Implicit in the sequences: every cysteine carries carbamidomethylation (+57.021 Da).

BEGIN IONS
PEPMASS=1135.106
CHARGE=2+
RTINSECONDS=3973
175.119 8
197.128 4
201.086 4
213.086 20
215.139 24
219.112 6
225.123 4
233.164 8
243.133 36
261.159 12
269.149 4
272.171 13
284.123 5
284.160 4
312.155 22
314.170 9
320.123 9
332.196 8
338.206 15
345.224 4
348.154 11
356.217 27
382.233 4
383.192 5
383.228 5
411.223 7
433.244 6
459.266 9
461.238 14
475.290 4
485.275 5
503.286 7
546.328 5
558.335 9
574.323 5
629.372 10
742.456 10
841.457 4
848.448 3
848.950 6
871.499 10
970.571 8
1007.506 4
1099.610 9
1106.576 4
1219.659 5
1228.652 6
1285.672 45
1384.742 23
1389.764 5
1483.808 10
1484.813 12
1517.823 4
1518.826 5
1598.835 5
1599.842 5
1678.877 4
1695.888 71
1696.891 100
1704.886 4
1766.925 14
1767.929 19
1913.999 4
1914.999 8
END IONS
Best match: EILFAPDVVGEEVELAVNGLR (0.99)
Modified residues: none | Molecular formula: C102H165N25O33 | Calculated mass: 2268.2002 Da | Share of listed intensity explained: 84% | Bonds covered: 18 of 20 | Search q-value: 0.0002 | Protein match: Phosphoglycerate kinase (pgk, B5Y8I0) | Position in protein: 88-108 | Protein's organism: Coprothermobacter proteolyticus | Order not shown by the fragments: E1-I2, G19-L20
Fragment matches:
175.119	y1
213.086	int. PD
215.139	a2
219.112	int. FA
225.123	b2-H2O
233.164	int. LF-CO
243.133	b2
261.159	int. LF
284.123	int. APD
312.155	int. PDV
314.170	int. DVV
332.196	int. LFA
338.206	b3-H2O
345.224	y3
356.217	b3
383.192	int. APDV
411.223	int. PDVV
459.266	y4
475.290	a4
485.275	b4-H2O
503.286	b4
546.328	a5
558.335	y5
574.323	b5
629.372	y6
742.456	y7
848.448	y16^2
848.950	y16^2 13C
871.499	y8
970.571	y9
1099.610	y10
1228.652	y11
1285.672	y12
1384.742	y13
1483.808	y14
1484.813	y14 13C
1598.835	y15
1599.842	y15 13C
1695.888	y16
1696.891	y16 13C
1766.925	y17
1767.929	y17 13C
1913.999	y18
1914.999	y18 13C

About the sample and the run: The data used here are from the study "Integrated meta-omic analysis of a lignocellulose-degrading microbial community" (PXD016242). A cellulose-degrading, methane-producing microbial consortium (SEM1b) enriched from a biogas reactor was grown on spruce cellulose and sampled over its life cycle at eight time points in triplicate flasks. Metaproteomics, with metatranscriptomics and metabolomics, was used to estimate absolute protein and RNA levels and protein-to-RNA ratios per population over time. Sample details: organism: SEM1b microbial consortium (Ruminiclostridium thermocellum, Coprothermobacter proteolyticus, Methanothermobacter thermautotrophicus and others); material: cells from culture; medium: spruce cellulose medium; time: 18 h. The peptides come from proteins digested with trypsin. MS instrument: Q Exactive | fragmentation: HCD.